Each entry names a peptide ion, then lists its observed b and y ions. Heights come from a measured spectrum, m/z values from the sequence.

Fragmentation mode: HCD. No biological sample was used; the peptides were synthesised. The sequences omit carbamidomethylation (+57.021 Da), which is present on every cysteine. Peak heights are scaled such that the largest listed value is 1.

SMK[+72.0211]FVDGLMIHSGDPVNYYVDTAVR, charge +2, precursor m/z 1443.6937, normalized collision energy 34
[175.119,0.36] y(1)
[419.196,0.80] b(3)
[446.272,0.82] y(4)
[566.264,0.20] b(4)
[823.431,0.12] y(7)
[846.902,0.14] y(15)^2+
[1296.658,1.00] y(11)
[1468.707,0.15] y(13)
[1692.798,0.22] y(15)

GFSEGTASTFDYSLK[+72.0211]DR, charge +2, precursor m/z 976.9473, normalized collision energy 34
[175.119,1.00] y(1)
[205.097,0.17] b(2)
[290.146,0.20] y(2)
[292.129,0.27] b(3)
[490.262,0.14] y(3)
[603.346,0.15] y(4)
[690.378,0.19] y(5)
[853.441,0.51] y(6)
[968.468,0.21] y(7)
[1115.537,0.18] y(8)
[1216.584,0.19] y(9)
[1303.616,0.29] y(10)
[1374.654,0.20] y(11)

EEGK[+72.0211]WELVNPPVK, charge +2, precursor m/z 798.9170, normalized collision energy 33
[147.113,0.10] y(1)
[259.092,0.05] b(2)
[316.114,0.01] b(3)
[327.203,0.02] y(6)^2+
[343.234,0.13] y(3)
[440.287,1.00] y(4)
[516.230,0.04] b(4)
[522.256,0.01] b(8)^2+
[554.330,0.24] y(5)
[653.398,0.13] y(6)
[702.309,0.03] b(5)
[766.482,0.17] y(7)
[831.352,0.03] b(6)
[895.525,0.32] y(8)
[944.436,0.02] b(7)
[1043.504,0.01] b(8)
[1081.604,0.41] y(9)
[1281.720,0.01] y(10)
[1338.742,0.04] y(11)

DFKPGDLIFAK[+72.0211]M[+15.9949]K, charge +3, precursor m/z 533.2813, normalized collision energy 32
[147.113,0.13] y(1)
[263.103,0.08] b(2)
[283.154,0.06] y(4)^2+
[294.148,0.28] y(2)
[330.653,0.04] b(6)^2+
[356.689,0.25] y(5)^2+
[387.195,0.05] b(7)^2+
[391.198,0.03] b(3)
[413.231,0.04] y(6)^2+
[488.250,0.08] b(4)
[494.264,0.30] y(3)
[545.272,0.03] b(5)
[565.301,0.76] y(4)
[604.323,0.02] y(10)^2+
[660.299,0.41] b(6)
[712.370,1.00] y(5)
[726.366,0.03] b(12)^2+
[741.905,0.01] y(12)^2+
[773.383,0.80] b(7)
[825.454,0.06] y(6)
[886.467,0.14] b(8)
[938.538,0.01] y(7)
[1033.535,0.01] b(9)
[1053.565,0.01] y(8)
[1104.572,0.03] b(10)
[1207.639,0.01] y(10)